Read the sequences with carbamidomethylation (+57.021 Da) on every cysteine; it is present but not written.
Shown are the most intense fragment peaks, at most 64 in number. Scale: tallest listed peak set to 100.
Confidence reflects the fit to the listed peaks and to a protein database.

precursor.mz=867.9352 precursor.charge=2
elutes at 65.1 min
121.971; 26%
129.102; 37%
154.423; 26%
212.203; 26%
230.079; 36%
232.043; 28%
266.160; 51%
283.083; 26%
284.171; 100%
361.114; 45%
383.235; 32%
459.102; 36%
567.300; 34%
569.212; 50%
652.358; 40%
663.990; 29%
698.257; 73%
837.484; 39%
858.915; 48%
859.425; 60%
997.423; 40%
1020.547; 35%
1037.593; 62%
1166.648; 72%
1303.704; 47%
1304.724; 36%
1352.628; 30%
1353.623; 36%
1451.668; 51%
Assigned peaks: y1-H2O (129.102) | b2 (230.079) | y2-H2O (266.160) | y2 (284.171) | b3 (361.114) | y3 (383.235) | b5 (569.212) | y11 2+ (652.358) | b6 (698.257) | y7 (837.484) | parent-H2O 2+ (858.915) | parent-NH3 2+ (859.425) | b9 (997.423) | y9 (1037.593) | y10 (1166.648) | y11 (1303.704) | b12 (1352.628) | b12 iso1 (1353.623) | b13 (1451.668)
Match: NDMAHESLVNQLVHK
Probability correct: 99%
Molecular formula: C73H119N23O24S; Precursor mass error: +2.3 ppm; Bond coverage: 9 of 14; Measured neutral mass: 1733.856 Da; Order not shown by the fragments: N1-D2, S7-L8, N10-L12, H14-K15

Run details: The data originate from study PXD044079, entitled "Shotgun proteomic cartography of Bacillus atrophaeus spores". Sample origin: Bacillus atrophaeus ATCC 9372. Enzymatic digestion was performed using trypsin. Run on Q Exactive HF.